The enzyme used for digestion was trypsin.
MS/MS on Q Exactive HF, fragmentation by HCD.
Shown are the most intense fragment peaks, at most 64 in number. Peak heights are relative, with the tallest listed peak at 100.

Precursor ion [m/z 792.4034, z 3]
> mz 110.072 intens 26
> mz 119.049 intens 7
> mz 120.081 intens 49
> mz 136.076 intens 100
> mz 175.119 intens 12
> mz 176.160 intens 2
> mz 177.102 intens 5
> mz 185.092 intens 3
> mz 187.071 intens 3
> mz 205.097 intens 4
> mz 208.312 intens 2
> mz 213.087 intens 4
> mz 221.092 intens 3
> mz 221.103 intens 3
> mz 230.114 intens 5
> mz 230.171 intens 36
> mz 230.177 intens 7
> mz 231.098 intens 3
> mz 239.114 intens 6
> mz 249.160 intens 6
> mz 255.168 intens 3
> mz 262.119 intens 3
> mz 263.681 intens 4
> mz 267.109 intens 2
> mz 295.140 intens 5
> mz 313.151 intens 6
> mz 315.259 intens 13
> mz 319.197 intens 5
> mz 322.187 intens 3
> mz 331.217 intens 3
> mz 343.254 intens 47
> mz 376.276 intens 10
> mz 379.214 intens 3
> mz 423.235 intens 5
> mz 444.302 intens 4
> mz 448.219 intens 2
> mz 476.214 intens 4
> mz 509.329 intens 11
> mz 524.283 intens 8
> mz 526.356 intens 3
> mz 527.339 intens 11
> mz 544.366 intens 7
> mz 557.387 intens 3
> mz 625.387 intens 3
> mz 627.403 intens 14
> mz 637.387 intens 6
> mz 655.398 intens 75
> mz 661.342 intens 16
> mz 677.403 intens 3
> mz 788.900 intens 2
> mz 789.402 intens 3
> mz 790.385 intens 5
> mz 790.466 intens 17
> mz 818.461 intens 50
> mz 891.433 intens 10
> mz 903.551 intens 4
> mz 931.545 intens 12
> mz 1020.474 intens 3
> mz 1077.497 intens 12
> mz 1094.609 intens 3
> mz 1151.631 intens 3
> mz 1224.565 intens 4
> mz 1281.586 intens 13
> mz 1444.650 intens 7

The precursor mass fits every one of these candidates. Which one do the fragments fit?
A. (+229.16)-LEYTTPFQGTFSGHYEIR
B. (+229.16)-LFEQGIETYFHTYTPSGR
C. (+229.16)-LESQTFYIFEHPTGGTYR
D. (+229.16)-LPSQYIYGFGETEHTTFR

Selected: D, (+229.16)-LPSQYIYGFGETEHTTFR.

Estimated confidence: 0.99
Marked peaks:
- 136.076: Imm-Y
- 655.398: b4
- 818.461: b5
- 120.081: Imm-F
- 343.254: b1
- 230.171: cleaved tag
- 110.072: Imm-H
- 790.466: a5
- 661.342: y5
- 627.403: a4
- 315.259: a1
- 1281.586: y11
- 175.119: y1
- 931.545: b6
- 1077.497: y9
- 509.329: b3-H2O
- 527.339: b3
- 891.433: y7
- 524.283: y4
- 1444.650: y12
- 239.114: int(HT)
- 637.387: b4-H2O
- 313.151: int(PSQ)
- 177.102: int(GF-CO)
- 423.235: y3
- 295.140: int(PSQ-H2O)
- 790.385: y6
- 1224.565: y10
- 213.087: int(ET-H2O)
- 205.097: int(GF)
- 903.551: a6
- 476.214: int(PSQY)
- 231.098: int(ET)
- 1151.631: b8
- 322.187: y2
- 221.103: int(HT-H2O)
- 1020.474: y8
- 221.092: int(YG)
- 187.071: int(GE)
- 185.092: int(PS)
- 262.119: int(GFG)
- 1094.609: b7
- 267.109: int(EH)